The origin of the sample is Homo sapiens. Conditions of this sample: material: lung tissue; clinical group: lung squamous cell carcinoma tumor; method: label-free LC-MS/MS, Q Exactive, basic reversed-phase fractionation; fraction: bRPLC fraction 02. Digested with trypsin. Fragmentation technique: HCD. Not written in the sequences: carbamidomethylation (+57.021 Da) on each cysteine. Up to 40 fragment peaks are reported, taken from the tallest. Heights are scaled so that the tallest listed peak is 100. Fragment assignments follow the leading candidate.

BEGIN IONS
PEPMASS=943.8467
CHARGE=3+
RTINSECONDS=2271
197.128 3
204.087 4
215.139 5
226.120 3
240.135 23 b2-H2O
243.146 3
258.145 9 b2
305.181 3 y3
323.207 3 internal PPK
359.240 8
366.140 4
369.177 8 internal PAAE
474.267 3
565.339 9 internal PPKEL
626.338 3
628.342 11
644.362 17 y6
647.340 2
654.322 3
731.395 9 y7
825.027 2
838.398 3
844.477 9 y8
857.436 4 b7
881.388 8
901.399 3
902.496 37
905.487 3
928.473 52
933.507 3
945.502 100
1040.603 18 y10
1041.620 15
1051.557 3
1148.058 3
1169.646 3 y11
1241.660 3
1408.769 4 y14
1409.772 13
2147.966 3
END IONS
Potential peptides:
* (carb)-TLVNKEEPPKELPAAEPVLSPLEGTK - 0.90
Mods: carbamylation on the N-terminus | Molecular formula: C126H209N31O42 | Error: +0.4 ppm | Explained intensity: 28% | Cleavages seen: 9 of 25 | Protein match: Polymerase delta-interacting protein 3 (POLDIP3, Q9BY77) | Protein positions: 256-281 | Neutral mass: 2828.518 Da | Order not fixed by the main ion series: T1-L2, V3-E7, P8-L12, P13-A15, P17-V18, P21-E23, G24-K26